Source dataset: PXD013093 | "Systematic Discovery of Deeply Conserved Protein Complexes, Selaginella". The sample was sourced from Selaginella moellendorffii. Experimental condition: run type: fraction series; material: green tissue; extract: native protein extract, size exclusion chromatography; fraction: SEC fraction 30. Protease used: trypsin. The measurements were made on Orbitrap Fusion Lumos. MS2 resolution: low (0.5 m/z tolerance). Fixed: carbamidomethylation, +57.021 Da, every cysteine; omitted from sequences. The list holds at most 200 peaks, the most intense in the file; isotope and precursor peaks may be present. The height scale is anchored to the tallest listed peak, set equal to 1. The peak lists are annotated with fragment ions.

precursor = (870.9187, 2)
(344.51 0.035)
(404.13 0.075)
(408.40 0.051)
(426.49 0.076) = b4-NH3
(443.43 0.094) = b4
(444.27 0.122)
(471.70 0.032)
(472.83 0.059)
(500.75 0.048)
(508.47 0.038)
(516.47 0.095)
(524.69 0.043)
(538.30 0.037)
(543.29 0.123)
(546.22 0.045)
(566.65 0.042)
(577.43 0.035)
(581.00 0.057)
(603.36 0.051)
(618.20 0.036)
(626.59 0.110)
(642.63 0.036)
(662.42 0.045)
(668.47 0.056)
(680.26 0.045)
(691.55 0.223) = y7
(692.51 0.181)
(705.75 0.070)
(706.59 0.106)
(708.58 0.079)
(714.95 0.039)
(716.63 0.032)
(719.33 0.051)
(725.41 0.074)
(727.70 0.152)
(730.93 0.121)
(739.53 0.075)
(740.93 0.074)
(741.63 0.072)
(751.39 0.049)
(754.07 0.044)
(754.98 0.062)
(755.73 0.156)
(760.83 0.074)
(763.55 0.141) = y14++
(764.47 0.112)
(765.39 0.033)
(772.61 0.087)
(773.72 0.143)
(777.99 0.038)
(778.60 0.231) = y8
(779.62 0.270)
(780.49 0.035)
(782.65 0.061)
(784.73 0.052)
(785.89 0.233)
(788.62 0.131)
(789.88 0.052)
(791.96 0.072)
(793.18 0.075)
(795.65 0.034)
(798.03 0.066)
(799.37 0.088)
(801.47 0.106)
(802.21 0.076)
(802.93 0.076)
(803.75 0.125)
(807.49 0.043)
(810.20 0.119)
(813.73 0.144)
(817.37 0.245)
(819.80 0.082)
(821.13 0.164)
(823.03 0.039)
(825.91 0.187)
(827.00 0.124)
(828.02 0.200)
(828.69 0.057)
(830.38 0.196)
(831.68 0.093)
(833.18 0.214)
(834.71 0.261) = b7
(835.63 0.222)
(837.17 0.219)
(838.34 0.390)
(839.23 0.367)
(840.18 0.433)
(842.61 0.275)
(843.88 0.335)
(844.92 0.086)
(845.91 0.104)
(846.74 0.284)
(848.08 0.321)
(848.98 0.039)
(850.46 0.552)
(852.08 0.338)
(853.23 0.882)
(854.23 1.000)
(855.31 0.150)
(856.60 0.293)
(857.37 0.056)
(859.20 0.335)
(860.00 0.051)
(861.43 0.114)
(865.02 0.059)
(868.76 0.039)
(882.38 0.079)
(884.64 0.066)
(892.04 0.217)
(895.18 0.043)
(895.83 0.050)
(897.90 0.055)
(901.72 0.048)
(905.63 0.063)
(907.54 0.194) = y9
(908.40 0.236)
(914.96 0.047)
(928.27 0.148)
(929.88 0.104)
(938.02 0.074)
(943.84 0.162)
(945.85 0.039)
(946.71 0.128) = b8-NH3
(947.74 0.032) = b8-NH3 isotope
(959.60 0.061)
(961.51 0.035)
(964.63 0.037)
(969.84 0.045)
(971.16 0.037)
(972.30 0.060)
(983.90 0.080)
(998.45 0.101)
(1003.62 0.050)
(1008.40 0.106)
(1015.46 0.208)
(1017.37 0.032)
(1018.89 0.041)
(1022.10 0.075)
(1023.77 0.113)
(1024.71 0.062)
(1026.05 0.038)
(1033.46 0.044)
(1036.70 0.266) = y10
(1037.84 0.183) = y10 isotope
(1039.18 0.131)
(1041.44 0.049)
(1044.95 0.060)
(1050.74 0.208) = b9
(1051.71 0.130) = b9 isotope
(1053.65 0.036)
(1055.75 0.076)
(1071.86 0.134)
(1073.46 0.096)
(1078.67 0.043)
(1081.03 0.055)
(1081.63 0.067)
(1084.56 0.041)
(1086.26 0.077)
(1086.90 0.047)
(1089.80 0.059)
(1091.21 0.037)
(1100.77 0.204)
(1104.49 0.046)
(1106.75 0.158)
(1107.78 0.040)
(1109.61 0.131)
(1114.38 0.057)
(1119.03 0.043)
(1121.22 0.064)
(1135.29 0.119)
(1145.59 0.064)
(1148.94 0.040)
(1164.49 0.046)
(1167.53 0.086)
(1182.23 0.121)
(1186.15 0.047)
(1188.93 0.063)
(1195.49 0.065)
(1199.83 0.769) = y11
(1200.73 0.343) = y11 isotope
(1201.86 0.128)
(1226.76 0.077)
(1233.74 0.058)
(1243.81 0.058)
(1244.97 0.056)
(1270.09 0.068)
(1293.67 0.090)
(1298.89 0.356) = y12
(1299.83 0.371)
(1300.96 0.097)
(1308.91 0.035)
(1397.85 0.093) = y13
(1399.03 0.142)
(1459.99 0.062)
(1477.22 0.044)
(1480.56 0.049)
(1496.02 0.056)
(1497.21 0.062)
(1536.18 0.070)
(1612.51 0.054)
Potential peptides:
#1 NTQVVYEESPSSSSVK 0.90
PTMs: none
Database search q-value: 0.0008
Observed mass: 1739.823 Da
Order not shown by the fragments: N1-T2, P10-K16